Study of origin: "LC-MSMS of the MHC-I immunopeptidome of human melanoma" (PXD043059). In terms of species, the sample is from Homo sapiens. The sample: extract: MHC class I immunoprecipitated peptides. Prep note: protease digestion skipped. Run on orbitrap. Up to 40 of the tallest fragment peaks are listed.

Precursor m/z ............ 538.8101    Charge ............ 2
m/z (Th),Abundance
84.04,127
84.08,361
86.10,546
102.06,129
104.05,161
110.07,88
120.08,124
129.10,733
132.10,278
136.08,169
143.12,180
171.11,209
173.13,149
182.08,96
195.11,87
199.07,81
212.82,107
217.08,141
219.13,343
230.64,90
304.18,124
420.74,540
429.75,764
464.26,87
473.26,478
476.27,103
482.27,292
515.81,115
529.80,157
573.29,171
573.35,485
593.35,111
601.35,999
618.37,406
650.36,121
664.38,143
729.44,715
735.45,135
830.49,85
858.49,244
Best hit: FRSPIKESL
Assignment confidence: high
Competing matches: n/a
Modified residues: none | Theoretical neutral mass: 1075.6026 Da | Precursor mass error: +2.8 ppm | Intensity explained: 66% | From protein: Golgin subfamily A member 4 (GOLGA4, Q13439) | Protein positions: 76-84 | Protein's organism: Homo sapiens
What each peak is:
Imm-E-H2O: 84.04
Imm-K-NH3: 84.08
Imm-L/I: 86.10
Imm-E: 102.06
Imm-F: 120.08
y1: 132.10
int ES-H2O: 199.07
int ES: 217.08
y2: 219.13
b2: 304.18
b7-H2O^2: 420.74
b7^2: 429.75
b8-H2O^2: 464.26
b8^2: 473.26
y4: 476.27
parent-H2O^2: 529.80
a5: 573.35
b5: 601.35
b6: 729.44
a7: 830.49
b7: 858.49